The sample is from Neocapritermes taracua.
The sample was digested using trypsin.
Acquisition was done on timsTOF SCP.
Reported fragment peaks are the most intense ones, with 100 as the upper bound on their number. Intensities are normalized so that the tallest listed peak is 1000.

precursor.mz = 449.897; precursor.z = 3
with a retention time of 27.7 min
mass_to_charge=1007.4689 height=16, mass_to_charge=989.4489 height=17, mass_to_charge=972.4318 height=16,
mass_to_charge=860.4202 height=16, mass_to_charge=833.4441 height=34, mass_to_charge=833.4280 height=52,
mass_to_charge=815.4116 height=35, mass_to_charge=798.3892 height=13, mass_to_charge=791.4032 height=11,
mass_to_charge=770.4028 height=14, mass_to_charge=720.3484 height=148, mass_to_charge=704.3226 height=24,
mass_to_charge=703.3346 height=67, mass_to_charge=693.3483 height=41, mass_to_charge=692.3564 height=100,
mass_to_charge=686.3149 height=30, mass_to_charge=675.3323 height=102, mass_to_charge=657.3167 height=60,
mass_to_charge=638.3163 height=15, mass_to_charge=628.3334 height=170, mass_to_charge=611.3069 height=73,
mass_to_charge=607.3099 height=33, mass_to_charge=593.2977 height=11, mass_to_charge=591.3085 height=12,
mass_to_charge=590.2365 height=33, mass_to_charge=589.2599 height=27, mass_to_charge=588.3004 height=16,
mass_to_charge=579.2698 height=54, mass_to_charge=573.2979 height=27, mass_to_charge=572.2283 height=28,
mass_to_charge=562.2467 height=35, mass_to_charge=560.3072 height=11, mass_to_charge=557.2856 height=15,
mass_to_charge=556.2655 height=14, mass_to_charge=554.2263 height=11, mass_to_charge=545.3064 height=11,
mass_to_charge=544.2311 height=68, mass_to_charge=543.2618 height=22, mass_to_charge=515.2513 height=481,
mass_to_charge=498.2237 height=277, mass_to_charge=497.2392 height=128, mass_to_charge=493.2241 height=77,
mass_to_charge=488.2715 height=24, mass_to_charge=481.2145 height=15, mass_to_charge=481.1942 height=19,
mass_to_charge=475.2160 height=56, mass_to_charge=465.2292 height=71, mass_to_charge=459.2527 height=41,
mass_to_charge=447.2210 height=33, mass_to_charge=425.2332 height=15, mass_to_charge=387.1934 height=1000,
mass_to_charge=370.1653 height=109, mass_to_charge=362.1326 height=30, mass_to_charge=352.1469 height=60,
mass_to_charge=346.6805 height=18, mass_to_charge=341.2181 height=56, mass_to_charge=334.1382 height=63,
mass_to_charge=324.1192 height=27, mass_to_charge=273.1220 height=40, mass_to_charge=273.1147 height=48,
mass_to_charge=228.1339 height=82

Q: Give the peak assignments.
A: y3 +PDR = 387.19 | y4 +Q = 515.25 | y5 +L = 628.33 | y6 +Y = 791.40 | y8 +ES = 1007.47 | b2 +LN = 228.13 | b3 +L = 341.22 | b5 +ES = 557.29 | b6 +Y = 720.35 | b7 +L = 833.44 | y2-NH3 = 273.12 | y3-NH3 = 370.17 | y4-H2O = 497.24 | y4-NH3 = 498.22 | y5-NH3 = 611.31 | y7-H2O = 860.42 | y8-H2O = 989.45 | b6-NH3 = 703.33 | b7-H2O = 815.41 | a6 = 692.36 | int. LESY = 493.22

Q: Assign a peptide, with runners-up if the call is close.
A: LNLESYLQPDR 99%

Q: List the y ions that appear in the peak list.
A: y3, y4, y5, y6 and y8.

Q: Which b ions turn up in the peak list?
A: b2, b3, b5, b6 and b7.

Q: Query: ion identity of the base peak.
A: What appears at m/z 387.1934 is y3, namely the last 3 residues (PDR), charge 1+.

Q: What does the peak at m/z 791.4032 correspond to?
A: You are looking at y6 at m/z 791.4032, which corresponds to the last 6 residues (YLQPDR), charge 1+.